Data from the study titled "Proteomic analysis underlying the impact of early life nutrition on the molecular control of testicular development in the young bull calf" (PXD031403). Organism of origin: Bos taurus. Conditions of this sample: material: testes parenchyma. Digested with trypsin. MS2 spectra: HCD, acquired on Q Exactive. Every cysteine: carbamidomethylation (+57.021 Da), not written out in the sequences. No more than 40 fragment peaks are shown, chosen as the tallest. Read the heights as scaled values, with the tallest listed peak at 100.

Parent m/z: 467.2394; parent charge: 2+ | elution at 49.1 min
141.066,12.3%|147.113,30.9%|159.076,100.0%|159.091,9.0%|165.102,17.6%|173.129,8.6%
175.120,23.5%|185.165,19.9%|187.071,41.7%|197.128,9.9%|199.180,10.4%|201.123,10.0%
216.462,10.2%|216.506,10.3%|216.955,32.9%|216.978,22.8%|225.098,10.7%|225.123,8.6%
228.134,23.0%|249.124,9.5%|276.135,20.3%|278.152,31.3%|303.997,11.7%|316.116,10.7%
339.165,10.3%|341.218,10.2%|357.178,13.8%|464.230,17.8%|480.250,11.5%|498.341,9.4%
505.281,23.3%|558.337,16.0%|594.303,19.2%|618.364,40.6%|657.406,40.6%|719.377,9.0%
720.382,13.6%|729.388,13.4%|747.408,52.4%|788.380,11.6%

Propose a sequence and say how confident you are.
DAELNIMK, 98%

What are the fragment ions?
- 147.113: y1
- 278.152: y2
- 505.281: y4
- 618.364: y5
- 747.408: y6
- 187.071: b2
- 316.116: b3
- 159.076: a2
- 228.134: LN internal
- 339.165: ELN-H2O internal
- 341.218: LNI internal
- 357.178: ELN internal

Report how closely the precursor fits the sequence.
Calc. m/z 467.2391, error +0.6 ppm.

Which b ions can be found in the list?
b2 and b3.

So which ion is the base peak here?
m/z 159.076 is labelled a2, which refers to the first 2 residues (DA), charge 1+, minus CO.

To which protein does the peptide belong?
Crystallin beta-gamma domain containing 3 (CRYBG3, G3MZ11), residues 1529 to 1536.